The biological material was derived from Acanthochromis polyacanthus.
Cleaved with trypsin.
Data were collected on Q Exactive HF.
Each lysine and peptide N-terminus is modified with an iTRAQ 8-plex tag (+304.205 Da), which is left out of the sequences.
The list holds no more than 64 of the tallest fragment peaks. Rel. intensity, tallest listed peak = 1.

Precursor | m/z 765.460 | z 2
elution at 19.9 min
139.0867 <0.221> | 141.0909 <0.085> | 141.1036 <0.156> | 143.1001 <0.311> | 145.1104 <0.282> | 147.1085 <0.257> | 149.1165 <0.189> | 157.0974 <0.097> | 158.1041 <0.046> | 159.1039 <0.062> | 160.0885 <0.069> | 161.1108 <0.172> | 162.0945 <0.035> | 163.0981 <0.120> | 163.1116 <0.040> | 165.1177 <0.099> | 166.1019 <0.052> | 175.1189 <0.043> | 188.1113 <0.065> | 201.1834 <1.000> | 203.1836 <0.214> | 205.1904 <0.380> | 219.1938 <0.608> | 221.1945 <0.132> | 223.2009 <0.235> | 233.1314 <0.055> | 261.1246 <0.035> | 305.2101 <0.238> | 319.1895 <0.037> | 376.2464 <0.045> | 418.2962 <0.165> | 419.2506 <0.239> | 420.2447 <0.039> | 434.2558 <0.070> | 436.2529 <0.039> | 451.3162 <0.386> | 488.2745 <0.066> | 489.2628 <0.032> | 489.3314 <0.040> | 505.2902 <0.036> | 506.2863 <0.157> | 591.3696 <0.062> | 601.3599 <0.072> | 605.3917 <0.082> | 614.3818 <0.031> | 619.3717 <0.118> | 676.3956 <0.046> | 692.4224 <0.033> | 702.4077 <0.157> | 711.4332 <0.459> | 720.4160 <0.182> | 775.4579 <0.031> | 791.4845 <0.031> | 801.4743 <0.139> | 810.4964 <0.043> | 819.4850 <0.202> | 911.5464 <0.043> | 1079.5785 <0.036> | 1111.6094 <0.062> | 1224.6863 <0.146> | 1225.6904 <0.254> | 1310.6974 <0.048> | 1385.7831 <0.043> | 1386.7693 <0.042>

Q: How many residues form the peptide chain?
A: Length: 8 residues.

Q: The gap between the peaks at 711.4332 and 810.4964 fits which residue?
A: The match is valine (V): gap 99.0632, residue mass 99.0684.

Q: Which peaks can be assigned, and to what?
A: 305.2101 is whole tag, 419.2506 is b1, 451.3162 is y1, 488.2745 is b2-H2O, 489.2628 is b2-NH3, 506.2863 is b2, 591.3696 is a3, 601.3599 is b3-H2O, 614.3818 is y2, 619.3717 is b3, 692.4224 is a4, 702.4077 is b4-H2O, 711.4332 is y3, 720.4160 is b4, 791.4845 is a5, 801.4743 is b5-H2O, 810.4964 is y4, 819.4850 is b5, 911.5464 is y5

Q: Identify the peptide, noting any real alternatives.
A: {"NSITVPYK": 0.99}

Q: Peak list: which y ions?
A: y1, y2, y3, y4 and y5.

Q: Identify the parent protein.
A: Purine rich element binding protein A (A0A3Q1FHH4), residues 294 to 301.